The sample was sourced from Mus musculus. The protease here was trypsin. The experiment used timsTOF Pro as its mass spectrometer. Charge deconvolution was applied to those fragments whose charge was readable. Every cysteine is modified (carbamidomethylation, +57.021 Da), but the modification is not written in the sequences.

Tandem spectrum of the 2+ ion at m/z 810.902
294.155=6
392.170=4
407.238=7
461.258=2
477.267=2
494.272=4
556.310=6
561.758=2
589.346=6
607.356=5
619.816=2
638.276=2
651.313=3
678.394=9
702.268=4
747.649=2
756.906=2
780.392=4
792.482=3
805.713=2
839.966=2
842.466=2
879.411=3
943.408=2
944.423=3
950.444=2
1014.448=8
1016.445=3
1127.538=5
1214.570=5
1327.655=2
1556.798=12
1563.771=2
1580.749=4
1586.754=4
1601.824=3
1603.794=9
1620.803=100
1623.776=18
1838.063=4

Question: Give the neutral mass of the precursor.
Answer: Evaluating 2 × (m/z − 1.00728) gives 1619.789 Da.

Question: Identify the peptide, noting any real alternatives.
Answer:
1. GHVLSLALQM(+15.99)YGCR (0.99)

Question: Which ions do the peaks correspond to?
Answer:
b(3) 294.155
y(3) 392.170
b(4) 407.238
b(5) 494.272
b(6)-H2O 589.346
b(6) 607.356
b(7) 678.394
y(5) 702.268
y(7)-CH4SO 879.411
y(7) 943.408
y(8)-CH4SO 950.444
y(8) 1014.448
y(9) 1127.538
y(10) 1214.570
y(11) 1327.655
y(13) 1563.771
p 1620.803

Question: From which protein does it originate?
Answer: Pumilio homolog 1 (Pum1, Q80U78), residues 924 to 937.

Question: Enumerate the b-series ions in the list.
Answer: b3, b4, b5, b6 and b7.

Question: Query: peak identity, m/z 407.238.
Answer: That's b(4) at m/z 407.238, in other words the first 4 residues (GHVL), charge 1+.